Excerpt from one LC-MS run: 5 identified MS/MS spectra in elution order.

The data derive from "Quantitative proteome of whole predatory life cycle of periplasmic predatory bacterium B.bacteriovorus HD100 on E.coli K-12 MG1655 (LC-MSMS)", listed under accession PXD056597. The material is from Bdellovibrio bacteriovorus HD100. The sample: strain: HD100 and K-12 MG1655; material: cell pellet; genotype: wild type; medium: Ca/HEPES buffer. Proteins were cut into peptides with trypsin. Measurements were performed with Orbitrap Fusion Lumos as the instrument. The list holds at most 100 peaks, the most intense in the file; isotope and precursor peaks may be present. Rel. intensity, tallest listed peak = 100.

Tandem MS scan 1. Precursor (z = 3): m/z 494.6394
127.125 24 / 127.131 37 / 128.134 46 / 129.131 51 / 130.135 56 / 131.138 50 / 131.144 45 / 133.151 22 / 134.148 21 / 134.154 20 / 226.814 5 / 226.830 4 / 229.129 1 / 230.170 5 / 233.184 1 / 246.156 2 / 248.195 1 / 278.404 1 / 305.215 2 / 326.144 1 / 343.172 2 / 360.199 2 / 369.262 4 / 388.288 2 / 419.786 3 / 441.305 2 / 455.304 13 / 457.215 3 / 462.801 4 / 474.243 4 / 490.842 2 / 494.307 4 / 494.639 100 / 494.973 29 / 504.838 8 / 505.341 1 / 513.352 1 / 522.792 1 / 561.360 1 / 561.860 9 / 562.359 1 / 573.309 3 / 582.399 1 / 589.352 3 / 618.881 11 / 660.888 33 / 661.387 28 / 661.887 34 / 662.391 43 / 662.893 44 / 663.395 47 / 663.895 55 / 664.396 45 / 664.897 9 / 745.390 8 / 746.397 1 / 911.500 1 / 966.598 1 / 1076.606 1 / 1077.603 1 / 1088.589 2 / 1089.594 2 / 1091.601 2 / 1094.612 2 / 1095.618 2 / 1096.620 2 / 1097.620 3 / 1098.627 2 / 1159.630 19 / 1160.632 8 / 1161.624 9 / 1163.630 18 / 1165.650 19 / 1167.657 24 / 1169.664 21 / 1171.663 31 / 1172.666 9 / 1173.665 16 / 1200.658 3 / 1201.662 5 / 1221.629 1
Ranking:
1. [+304.2071]-K[+304.2071]TAVNNAR, 0.90
Mods: a TMTpro tag on the N-terminus and a TMTpro tag on K1
Residues the ladder does not order: A7-R8
Peak labels: 246.156 -> y2 | 360.199 -> y3 | 474.243 -> y4 | 573.309 -> y5 | 745.390 -> y7 | 369.262 -> b1(2+) | 419.786 -> b2(2+) | 455.304 -> b3(2+) | 504.838 -> b4(2+) | 561.860 -> b5(2+) | 618.881 -> b6(2+) | 229.129 -> y2-17 | 343.172 -> y3-17 | 457.215 -> y4-17 | 494.639 -> precursor(3+) | 305.215 -> tag ion | 127.125 -> reporter | 127.131 -> reporter | 128.134 -> reporter | 129.131 -> reporter | 130.135 -> reporter | 131.138 -> reporter | 131.144 -> reporter | 133.151 -> reporter | 134.148 -> reporter | 134.154 -> reporter | 494.973 -> precursor(3+)+i | 505.341 -> b4(2+)+i | 562.359 -> b5(2+)+i | 746.397 -> y7+i

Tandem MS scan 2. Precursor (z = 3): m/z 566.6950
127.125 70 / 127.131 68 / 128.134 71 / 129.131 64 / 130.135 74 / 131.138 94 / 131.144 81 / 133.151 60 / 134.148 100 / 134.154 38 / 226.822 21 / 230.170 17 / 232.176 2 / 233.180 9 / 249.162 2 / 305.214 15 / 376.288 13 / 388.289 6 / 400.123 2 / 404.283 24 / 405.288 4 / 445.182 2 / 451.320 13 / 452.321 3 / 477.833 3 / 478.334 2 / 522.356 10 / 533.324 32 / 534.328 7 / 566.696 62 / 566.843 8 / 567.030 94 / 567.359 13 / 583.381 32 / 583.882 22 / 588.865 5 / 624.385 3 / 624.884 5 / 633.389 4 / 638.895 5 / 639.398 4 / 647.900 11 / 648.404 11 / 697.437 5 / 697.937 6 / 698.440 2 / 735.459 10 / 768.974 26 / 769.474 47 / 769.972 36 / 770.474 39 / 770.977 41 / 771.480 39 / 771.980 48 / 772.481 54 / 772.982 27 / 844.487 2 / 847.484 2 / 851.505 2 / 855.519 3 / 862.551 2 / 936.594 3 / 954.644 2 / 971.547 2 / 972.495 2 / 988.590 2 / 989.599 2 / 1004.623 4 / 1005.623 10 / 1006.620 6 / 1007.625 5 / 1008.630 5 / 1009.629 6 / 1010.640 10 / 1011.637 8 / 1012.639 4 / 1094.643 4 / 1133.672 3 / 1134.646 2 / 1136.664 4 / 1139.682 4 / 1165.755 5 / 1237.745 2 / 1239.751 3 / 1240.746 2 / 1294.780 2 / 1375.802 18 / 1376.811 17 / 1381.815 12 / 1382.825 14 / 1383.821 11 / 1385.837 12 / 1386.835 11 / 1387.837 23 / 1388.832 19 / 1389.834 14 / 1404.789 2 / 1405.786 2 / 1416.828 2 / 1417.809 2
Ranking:
1. [+304.2071]-VEPNK[+304.2071]AK[+304.2071], 0.99
Mods: a TMTpro tag on the N-terminus, a TMTpro tag on K5 and a TMTpro tag on K7
Residues the ladder does not order: P3-N4
Peak labels: 451.320 -> y1 | 522.356 -> y2 | 477.833 -> y3(2+) | 1165.755 -> y5 | 583.381 -> y5(2+) | 647.900 -> y6(2+) | 404.283 -> b1 | 533.324 -> b2 | 588.865 -> b5(2+) | 624.385 -> b6(2+) | 638.895 -> y6-18(2+) | 376.288 -> a1 | 566.696 -> precursor(3+) | 305.214 -> tag ion | 127.125 -> reporter | 127.131 -> reporter | 128.134 -> reporter | 129.131 -> reporter | 130.135 -> reporter | 131.138 -> reporter | 131.144 -> reporter | 133.151 -> reporter | 134.148 -> reporter | 134.154 -> reporter | 405.288 -> b1+i | 452.321 -> y1+i | 478.334 -> y3(2+)+i | 534.328 -> b2+i | 567.030 -> precursor(3+)+i | 567.359 -> precursor(3+)+2i | 583.882 -> y5(2+)+i | 639.398 -> y6-18(2+)+i | 648.404 -> y6(2+)+i

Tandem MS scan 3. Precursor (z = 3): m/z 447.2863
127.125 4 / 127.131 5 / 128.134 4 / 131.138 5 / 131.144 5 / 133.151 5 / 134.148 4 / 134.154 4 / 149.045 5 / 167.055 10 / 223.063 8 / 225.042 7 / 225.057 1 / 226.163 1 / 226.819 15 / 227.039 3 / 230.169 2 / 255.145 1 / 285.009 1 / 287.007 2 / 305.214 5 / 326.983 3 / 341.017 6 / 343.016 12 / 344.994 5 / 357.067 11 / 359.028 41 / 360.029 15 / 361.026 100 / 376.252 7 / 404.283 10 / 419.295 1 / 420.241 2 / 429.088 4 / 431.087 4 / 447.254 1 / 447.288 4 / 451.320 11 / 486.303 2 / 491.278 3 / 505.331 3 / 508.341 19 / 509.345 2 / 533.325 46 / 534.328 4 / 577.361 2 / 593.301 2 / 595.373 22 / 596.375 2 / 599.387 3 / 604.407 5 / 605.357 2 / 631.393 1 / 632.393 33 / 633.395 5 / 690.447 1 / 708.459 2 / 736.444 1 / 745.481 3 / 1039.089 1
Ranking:
1. [+304.2071]-VEVLSGK[+304.2071], 0.98
Mods: a TMTpro tag on the N-terminus and a TMTpro tag on K7
Residues the ladder does not order: none
Peak labels: 451.320 -> y1 | 226.163 -> y1(2+) | 508.341 -> y2 | 595.373 -> y3 | 708.459 -> y4 | 404.283 -> b1 | 533.325 -> b2 | 632.393 -> b3 | 745.481 -> b4 | 577.361 -> y3-18 | 690.447 -> y4-18 | 505.331 -> a2 | 447.288 -> precursor(3+) | 305.214 -> tag ion | 127.125 -> reporter | 127.131 -> reporter | 128.134 -> reporter | 131.138 -> reporter | 131.144 -> reporter | 133.151 -> reporter | 134.148 -> reporter | 134.154 -> reporter | 509.345 -> y2+i | 534.328 -> b2+i | 596.375 -> y3+i | 633.395 -> b3+i

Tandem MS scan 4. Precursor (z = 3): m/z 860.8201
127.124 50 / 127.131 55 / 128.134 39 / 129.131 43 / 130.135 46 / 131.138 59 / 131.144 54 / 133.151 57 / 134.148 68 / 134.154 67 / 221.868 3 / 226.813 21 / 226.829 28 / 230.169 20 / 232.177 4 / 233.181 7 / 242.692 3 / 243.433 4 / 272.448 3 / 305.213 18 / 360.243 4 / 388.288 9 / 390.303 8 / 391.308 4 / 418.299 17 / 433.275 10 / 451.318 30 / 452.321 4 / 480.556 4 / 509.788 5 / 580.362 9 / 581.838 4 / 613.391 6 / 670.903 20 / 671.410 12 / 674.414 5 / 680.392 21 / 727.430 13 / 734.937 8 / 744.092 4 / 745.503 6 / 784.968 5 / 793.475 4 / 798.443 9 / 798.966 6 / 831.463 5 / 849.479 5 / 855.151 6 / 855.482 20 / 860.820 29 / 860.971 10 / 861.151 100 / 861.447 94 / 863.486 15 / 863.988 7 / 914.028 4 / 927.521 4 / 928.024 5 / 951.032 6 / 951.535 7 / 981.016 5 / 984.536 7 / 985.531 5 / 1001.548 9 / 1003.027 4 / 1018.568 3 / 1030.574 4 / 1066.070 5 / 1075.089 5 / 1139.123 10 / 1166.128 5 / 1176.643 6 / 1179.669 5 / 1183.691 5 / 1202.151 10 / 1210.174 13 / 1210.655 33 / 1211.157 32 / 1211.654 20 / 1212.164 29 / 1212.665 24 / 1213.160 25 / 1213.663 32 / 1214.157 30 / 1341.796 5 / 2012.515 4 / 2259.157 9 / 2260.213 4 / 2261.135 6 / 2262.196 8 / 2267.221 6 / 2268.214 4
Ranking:
1. [+304.2071]-LFDLK[+304.2071]DQQEQFEK[+304.2071], 0.99
Mods: a TMTpro tag on the N-terminus, a TMTpro tag on K5 and a TMTpro tag on K13
Residues the ladder does not order: F2-D3
Peak labels: 451.318 -> y1 | 580.362 -> y2 | 727.430 -> y3 | 855.482 -> y4 | 984.536 -> y5 | 951.032 -> y10(2+) | 418.299 -> b1 | 680.392 -> b3 | 793.475 -> b4 | 613.391 -> b5(2+) | 670.903 -> b6(2+) | 734.937 -> b7(2+) | 798.966 -> b8(2+) | 863.486 -> b9(2+) | 927.521 -> b10(2+) | 390.303 -> a1 | 855.151 -> precursor-17(3+) | 860.820 -> precursor(3+) | 305.213 -> tag ion | 127.124 -> reporter | 127.131 -> reporter | 128.134 -> reporter | 129.131 -> reporter | 130.135 -> reporter | 131.138 -> reporter | 131.144 -> reporter | 133.151 -> reporter | 134.148 -> reporter | 134.154 -> reporter | 391.308 -> a1+i | 452.321 -> y1+i | 671.410 -> b6(2+)+i | 863.988 -> b9(2+)+i | 928.024 -> b10(2+)+i | 951.535 -> y10(2+)+i | 985.531 -> y5+i

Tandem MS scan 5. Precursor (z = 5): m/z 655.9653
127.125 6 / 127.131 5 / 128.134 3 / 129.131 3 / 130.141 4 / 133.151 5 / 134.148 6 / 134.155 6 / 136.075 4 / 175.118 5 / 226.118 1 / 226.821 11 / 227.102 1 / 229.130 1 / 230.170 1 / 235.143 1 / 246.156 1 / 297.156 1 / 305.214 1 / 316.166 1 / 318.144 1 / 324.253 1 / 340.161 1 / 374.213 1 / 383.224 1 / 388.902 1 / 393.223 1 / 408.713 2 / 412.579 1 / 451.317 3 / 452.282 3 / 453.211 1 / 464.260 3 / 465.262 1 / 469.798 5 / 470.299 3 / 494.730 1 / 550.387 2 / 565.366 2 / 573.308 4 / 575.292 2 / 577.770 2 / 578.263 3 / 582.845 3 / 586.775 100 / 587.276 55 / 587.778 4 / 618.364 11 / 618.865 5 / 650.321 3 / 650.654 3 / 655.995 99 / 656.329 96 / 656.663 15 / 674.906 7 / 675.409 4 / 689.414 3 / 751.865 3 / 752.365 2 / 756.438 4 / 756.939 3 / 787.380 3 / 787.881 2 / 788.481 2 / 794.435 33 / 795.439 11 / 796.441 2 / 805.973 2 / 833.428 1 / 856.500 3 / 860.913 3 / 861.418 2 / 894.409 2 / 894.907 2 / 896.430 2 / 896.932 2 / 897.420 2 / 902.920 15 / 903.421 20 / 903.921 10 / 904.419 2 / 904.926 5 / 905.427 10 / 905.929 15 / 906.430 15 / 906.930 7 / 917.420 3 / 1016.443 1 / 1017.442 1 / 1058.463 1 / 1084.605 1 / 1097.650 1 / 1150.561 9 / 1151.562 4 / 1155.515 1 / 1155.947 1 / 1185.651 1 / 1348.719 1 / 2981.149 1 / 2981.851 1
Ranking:
1. [+304.2071]-SK[+304.2071]NPEAIYVPGYYTEVGLIAQQAR, 0.90
Mods: a TMTpro tag on the N-terminus and a TMTpro tag on K2
Residues the ladder does not order: S1-N3, P4-E5, P10-Y12, E15-V16, G17-I19, A20-Q21
Peak labels: 175.118 -> y1 | 246.156 -> y2 | 374.213 -> y3 | 573.308 -> y5 | 856.500 -> y8 | 1084.605 -> y10 | 1185.651 -> y11 | 1348.719 -> y12 | 833.428 -> y15(2+) | 469.798 -> b3(2+) | 582.845 -> b5(2+) | 618.364 -> b6(2+) | 674.906 -> b7(2+) | 756.438 -> b8(2+) | 805.973 -> b9(2+) | 229.130 -> y2-17 | 136.075 -> immonium Y | 305.214 -> tag ion | 127.125 -> reporter | 127.131 -> reporter | 128.134 -> reporter | 129.131 -> reporter | 130.141 -> reporter | 133.151 -> reporter | 134.148 -> reporter | 134.155 -> reporter | 470.299 -> b3(2+)+i | 618.865 -> b6(2+)+i | 675.409 -> b7(2+)+i | 756.939 -> b8(2+)+i